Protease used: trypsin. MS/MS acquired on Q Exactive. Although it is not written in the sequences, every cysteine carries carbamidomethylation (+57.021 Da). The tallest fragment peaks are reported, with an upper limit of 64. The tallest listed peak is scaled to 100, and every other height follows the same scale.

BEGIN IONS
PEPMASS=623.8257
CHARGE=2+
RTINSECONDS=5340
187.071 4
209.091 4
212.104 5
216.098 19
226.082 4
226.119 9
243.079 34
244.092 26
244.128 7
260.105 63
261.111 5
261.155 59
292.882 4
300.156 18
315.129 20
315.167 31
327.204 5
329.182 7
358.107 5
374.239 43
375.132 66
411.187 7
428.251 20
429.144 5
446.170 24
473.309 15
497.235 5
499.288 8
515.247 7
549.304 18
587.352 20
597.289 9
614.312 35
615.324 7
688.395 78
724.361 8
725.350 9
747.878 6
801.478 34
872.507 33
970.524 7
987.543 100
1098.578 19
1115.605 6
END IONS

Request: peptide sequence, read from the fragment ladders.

The uncharged mass of the precursor at m/z 623.8257 (2+) is 1245.637 Da.

For the y series, read from the C-terminus and start from water plus a proton (19.018):
y2 261.155: +242.137 = a mass that would fit E + L/I, or K + N
y3 374.239: +113.084 = L/I
y4 473.309: +99.070 = V
y5 587.352: +114.043 = N
y6 688.395: +101.043 = T
y7 801.478: +113.083 = L/I
y8 872.507: +71.029 = A
y9 987.543: +115.036 = D
y10 1115.605: +128.062 = Q
From the end of the y ladder to the whole peptide (MH+): 131.04 = M

Starting from a proton (1.007), the b series reads from the N-terminus:
b2 260.105: +259.098 = a mass that would fit C(+57.02) + V, or M + Q
b3 375.132: +115.027 = D
b4 446.170: +71.038 = A

The steps fix MQDALTNVL[242.137], where a mass stands for residues that they leave open. Mass does not tell L from I, so L stands for either.

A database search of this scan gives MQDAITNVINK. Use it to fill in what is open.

- NK: calculated 242.138, observed 242.137
The peptide's calculated mass is 1245.639 Da.

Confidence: firm
Assignments: 187.071 -> int DA | 216.098 -> int TN | 243.079 -> b2-NH3 | 244.092 -> int QD | 244.128 -> y2-NH3 | 260.105 -> b2 | 261.155 -> y2 | 300.156 -> int DAI | 315.129 -> int QDA | 315.167 -> int TNV | 327.204 -> int NVI | 329.182 -> int ITN | 358.107 -> b3-NH3 | 374.239 -> y3 | 375.132 -> b3 | 428.251 -> y8-NH3^2 | 429.144 -> b4-NH3 | 446.170 -> b4 | 473.309 -> y4 | 549.304 -> y10-H2O^2 | 587.352 -> y5 | 688.395 -> y6 | 801.478 -> y7 | 872.507 -> y8 | 970.524 -> y9-NH3 | 987.543 -> y9 | 1098.578 -> y10-NH3 | 1115.605 -> y10